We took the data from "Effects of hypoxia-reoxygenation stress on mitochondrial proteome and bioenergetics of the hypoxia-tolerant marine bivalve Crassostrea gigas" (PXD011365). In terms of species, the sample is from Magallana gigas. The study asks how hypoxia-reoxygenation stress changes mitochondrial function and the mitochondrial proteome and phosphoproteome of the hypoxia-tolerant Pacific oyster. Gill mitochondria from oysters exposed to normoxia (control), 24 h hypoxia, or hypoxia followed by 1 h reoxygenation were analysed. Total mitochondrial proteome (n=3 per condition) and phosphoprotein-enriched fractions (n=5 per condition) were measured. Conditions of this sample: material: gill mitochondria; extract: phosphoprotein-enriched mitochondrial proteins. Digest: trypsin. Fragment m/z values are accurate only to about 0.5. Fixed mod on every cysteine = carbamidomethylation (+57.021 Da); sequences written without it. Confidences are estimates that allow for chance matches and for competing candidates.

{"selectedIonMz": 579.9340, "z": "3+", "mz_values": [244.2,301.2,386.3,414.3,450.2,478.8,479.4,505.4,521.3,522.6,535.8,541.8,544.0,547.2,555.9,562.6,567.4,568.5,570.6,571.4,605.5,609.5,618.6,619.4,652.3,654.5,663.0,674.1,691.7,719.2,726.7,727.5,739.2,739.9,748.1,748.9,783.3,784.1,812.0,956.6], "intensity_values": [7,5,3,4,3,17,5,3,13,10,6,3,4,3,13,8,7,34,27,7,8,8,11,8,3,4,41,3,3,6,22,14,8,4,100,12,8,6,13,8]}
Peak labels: y3 at 450.2; y4 at 521.3; y5 at 652.3; y8 2+ at 505.4; y9 2+ at 555.9; y10 2+ at 605.5; y11 2+ at 663.0; y13 2+ at 748.1; y14 2+ at 812.0; b2 at 244.2; b3 at 301.2; b4 at 414.3; b10 2+ at 544.0; b11 2+ at 609.5
Leading candidate: DQGLDVTKDNMAM[+15.9949]QR
Confidence in the match: secure
Mods: oxidation on M13
Formula: C68H116N22O27S2
Precursor error: -1.1 ppm
Bonds covered: 10 of 14
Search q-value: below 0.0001
Observed mass: 1736.780 Da
Order taken from the database: K8-N10, M13-R15